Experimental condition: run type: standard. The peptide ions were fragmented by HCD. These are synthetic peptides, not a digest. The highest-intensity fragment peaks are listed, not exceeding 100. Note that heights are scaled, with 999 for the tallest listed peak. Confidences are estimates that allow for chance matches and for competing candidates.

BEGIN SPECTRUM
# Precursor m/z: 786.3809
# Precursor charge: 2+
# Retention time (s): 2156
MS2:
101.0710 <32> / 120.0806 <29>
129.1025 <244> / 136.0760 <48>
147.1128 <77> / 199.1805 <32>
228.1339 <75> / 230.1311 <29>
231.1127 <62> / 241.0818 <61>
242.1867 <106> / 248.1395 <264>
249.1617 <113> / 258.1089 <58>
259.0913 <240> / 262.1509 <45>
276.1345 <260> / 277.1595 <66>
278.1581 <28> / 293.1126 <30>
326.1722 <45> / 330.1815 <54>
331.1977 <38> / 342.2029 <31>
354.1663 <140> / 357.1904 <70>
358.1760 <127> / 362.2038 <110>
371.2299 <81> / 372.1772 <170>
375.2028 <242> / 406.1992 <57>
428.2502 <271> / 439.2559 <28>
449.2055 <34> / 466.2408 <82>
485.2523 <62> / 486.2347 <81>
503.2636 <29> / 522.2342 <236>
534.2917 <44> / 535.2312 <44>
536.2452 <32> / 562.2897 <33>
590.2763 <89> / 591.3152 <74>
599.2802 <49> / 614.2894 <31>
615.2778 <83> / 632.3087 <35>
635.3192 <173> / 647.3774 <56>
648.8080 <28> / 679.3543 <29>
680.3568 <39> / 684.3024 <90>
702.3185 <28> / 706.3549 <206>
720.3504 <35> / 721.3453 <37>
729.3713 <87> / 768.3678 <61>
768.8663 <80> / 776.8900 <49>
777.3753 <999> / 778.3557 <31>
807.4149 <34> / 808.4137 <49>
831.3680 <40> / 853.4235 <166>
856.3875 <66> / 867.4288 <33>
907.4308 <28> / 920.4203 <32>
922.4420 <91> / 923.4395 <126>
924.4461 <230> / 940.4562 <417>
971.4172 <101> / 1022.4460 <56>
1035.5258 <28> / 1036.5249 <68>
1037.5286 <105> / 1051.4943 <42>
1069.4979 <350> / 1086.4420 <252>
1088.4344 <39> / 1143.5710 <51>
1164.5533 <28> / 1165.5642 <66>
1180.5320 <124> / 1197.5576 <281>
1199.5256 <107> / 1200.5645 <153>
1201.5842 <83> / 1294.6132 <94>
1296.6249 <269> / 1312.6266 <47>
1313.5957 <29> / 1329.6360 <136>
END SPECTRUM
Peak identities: a1 (101.0710), imm. F (120.0806), y1-H2O (129.1025), y1 (147.1128), int. VQ (228.1339), a2 (248.1395), int. QE (258.1089), b2 (276.1345), b3-H2O (357.1904), b3-NH3 (358.1760), y3 (362.2038), b3 (375.2028), b4-H2O (485.2523), b4-NH3 (486.2347), b4 (503.2636), y4 (522.2342), y10-H2O²⁺ (590.2763), y10²⁺ (599.2802), b5-H2O (614.2894), b5-NH3 (615.2778), b5 (632.3087), y5 (635.3192), y6 (706.3549), prec-H2O²⁺ (777.3753), y7 (853.4235), b8-NH3 (920.4203), y8-H2O (922.4420), y8 (940.4562), y9-H2O (1051.4943), y9 (1069.4979), y10-NH3 (1180.5320), y10 (1197.5576), y11 (1296.6249)
Putative IDs:
  QFVQESFALC[Carbamidomethyl]SQK: 0.99
Modifications: carbamidomethylation on C10; Chemical formula: C69H106N18O22S; Monoisotopic mass: 1570.7450 Da; Error: +1.4 ppm; Intensity explained: 53%; Precursor neutral mass: 1570.747 Da; Order taken from the database: Q1-F2, S11-Q12
Apparently also in the isolation window: LKEYLGFEYPPSK [z=2] - b2 (242.1867), y3 (331.1977), b3 (371.2299), y4 (428.2502), b4 (534.2917), y5 (591.3152), b5 (647.3774), y7 (867.4288), y8 (924.4461), y9 (1037.5286), b9 (1143.5710), y11 (1329.6360)